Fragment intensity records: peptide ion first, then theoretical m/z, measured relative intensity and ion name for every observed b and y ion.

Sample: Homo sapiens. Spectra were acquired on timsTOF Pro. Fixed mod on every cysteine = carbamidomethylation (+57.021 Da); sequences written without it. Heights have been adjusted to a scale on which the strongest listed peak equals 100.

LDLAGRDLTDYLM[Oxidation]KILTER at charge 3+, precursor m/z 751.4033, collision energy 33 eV
342.202 100 b3
453.758 21 y7++
518.293 53 y4
535.777 56 b10++
591.831 61 y9++
617.309 46 b11++
631.377 33 y5
649.345 31 y10++
741.389 48 b7
747.369 16 b13++
759.472 58 y6
811.416 36 b14++
854.473 47 b8
867.958 49 b15++
906.508 55 y7
924.500 73 b16++
955.521 25 b9
956.004 41 y16++
1039.546 33 b18++
1070.548 53 b10
1233.611 18 b11

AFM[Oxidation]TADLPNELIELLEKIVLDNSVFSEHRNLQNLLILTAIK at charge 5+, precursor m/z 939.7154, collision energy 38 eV
366.148 53 b3
432.282 47 y4
653.260 56 b6
766.344 27 b7
824.007 100 y14++
884.618 32 y8
932.044 25 y16++
1005.578 28 y17++
1079.079 61 b19++
1126.719 62 y10
1219.566 91 b11
1293.672 32 b23++

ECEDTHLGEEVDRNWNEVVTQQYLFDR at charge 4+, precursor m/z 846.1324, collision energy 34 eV
290.081 32 b2
386.632 36 b6++
421.214 37 y6++
437.214 100 y3
485.243 31 y7++
534.150 30 b4
535.767 72 y8++
536.206 29 b9++
550.298 51 y4
585.301 84 y9++
699.357 6 y11++
713.362 90 y5
772.257 19 b6
841.420 58 y6
842.847 27 b14++
849.418 30 y13++
885.341 22 b7
935.887 27 b15++
969.479 44 y7
992.908 54 b16++
1042.003 33 y16++
1057.429 43 b17++
1070.526 42 y8
1106.964 19 b18++
1156.498 22 b19++
1169.595 40 y9
1207.022 44 b20++
1335.080 39 b22++
1414.543 28 b12

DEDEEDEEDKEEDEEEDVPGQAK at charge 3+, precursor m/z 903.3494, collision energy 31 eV
218.150 43 y2
245.077 30 b2
360.104 41 b3
403.230 40 y4
422.214 54 y8++
486.735 100 y9++
489.146 38 b4
500.283 41 y5
551.257 24 y10++
599.351 19 y6
608.770 31 y11++
618.189 44 b5
682.236 32 b11++
714.378 55 y7
733.216 18 b6
737.813 22 y13++
746.758 34 b12++
801.860 25 y14++
804.271 26 b13++
843.421 36 y8
859.374 34 y15++
862.258 35 b7
868.792 35 b14++
923.895 40 y16++
933.314 46 b15++
972.463 19 y9
988.416 37 y17++
991.301 47 b8
997.835 47 b16++
1045.930 21 y18++
1055.349 46 b17++
1101.506 34 y10
1104.883 42 b18++
1106.328 7 b9
1110.451 22 y19++
1174.972 20 y20++
1232.486 53 y21++
1245.949 23 b21++
1492.508 11 b12
1607.535 18 b13

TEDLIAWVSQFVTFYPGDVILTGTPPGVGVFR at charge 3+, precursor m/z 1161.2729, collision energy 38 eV
544.298 30 y11++
572.293 34 b5
600.840 100 y12++
643.330 49 b6
731.420 23 y7
828.473 30 y8
829.409 38 b7
841.467 51 y17++
928.477 27 b8
986.542 56 y10

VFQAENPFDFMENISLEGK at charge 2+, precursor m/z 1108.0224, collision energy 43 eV
204.134 28 y2
333.177 46 y3
375.203 37 b3
446.240 74 b4
446.261 37 y4
533.293 97 y5
575.282 78 b5
646.377 50 y6
689.325 100 b6
760.420 44 y7
889.463 20 y8
933.446 52 b8
1020.503 10 y9
1048.473 20 b9
1167.571 22 y10
1195.542 23 b10
1282.598 11 y11
1326.582 12 b11
1455.625 26 b12
1526.720 28 y13
1569.668 16 b13
1682.752 17 b14